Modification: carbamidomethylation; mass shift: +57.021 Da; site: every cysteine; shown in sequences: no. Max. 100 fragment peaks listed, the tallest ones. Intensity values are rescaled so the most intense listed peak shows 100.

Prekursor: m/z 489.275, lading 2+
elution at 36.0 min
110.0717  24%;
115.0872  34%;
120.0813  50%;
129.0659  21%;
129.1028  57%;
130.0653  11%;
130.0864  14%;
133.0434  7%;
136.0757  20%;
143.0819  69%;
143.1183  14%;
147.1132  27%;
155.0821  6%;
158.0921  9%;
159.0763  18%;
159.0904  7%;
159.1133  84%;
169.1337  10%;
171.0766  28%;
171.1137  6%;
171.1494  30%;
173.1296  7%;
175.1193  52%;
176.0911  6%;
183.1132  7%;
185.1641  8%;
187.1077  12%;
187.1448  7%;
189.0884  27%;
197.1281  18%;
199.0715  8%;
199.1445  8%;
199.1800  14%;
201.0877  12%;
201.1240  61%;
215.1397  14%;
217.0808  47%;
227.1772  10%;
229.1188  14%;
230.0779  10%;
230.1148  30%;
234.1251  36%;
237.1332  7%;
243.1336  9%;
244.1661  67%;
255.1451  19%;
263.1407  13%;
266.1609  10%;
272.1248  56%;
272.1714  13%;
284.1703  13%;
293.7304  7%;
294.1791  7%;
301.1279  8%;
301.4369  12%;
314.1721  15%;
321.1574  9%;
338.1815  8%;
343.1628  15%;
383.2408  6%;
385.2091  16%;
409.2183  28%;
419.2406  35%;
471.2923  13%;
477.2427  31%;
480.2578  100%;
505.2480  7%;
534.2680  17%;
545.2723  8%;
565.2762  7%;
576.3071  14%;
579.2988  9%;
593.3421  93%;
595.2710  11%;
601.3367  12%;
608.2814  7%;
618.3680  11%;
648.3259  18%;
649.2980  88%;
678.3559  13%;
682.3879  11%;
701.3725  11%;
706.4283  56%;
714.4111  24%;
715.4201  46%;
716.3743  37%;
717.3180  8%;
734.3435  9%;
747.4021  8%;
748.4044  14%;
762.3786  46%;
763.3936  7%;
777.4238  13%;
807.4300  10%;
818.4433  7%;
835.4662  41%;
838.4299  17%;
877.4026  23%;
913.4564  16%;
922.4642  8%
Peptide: AAELLAAYR
Estimated probability: 99%
Mods: none | Molecular formula: C44H72N12O13 | Cleavages seen: 7 of 8 | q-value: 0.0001 | Source protein: Charged multivesicular body protein 7 (chmp7, Q6PBQ2) | Position in protein: 151-159 | Neutral mass: 976.535 Da | Residues the ladder does not order: none
What each peak is: 175.12 is y1, 338.18 is y2, 409.22 is y3, 480.26 is y4, 593.34 is y5, 706.43 is y6, 835.47 is y7, 143.08 is b2, 272.12 is b3, 385.21 is b4, 158.09 is y1-NH3, 321.16 is y2-NH3, 818.44 is y7-NH3, 115.09 is a2, 136.08 is Imm-Y
Likely also present: VVDIQACADIVHK (3+, m/z 489.93): 147.11 is y1, 199.14 is b2, 284.17 is y2, 314.17 is b3, 383.24 is y3, 682.39 is y6, 913.46 is y8

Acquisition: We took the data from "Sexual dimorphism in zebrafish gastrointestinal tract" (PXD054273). Sample: Danio rerio. The sample: material: gastrointestinal tract. The digesting enzyme was trypsin. For these measurements the instrument was Q Exactive HF and fragmentation was done by HCD.